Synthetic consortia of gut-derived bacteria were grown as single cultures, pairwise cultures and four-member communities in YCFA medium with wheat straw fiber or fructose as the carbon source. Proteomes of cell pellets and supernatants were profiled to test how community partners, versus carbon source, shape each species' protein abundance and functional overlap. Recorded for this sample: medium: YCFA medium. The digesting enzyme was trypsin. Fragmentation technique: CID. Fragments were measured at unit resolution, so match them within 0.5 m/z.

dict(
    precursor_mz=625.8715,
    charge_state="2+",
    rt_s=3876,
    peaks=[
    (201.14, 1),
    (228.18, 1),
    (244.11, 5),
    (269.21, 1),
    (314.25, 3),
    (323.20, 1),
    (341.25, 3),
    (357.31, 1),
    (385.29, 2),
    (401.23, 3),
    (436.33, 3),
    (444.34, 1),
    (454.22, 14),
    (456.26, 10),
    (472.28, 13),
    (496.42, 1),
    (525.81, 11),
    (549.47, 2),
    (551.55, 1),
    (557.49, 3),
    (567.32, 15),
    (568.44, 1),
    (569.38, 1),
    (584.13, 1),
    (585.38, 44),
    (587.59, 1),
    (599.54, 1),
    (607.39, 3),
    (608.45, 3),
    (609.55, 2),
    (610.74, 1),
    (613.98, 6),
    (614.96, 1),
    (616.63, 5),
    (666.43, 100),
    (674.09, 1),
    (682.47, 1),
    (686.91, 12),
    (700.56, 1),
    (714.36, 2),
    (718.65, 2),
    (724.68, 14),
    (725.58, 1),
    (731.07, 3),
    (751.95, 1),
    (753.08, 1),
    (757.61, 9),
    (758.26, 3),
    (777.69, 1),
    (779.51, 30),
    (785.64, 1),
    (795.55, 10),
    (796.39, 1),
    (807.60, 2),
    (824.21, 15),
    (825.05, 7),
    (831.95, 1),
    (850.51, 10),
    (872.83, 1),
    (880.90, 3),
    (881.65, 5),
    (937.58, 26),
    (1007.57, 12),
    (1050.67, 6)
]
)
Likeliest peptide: SLISAIPLPDPK
Certainty: 0.99
Modified residues: none | Elemental formula: C58H99N13O17 | Theoretical neutral mass: 1249.7282 Da | Error: +0.2 ppm | Backbone bonds with an ion: 7 of 11 | Species: Butyrivibrio fibrisolvens
Interpreted peaks:
m/z 244.11: y2
m/z 314.25: b3
m/z 341.25: y3-H2O
m/z 401.23: b4
m/z 454.22: b5-H2O
m/z 456.26: y4
m/z 472.28: b5
m/z 525.81: y10++
m/z 567.32: b6-H2O
m/z 568.44: b6-H2O M+1
m/z 585.38: b6
m/z 666.43: y6
m/z 779.51: y7
m/z 795.55: b8
m/z 796.39: b8 M+1
m/z 850.51: y8
m/z 937.58: y9
m/z 1007.57: b10
m/z 1050.67: y10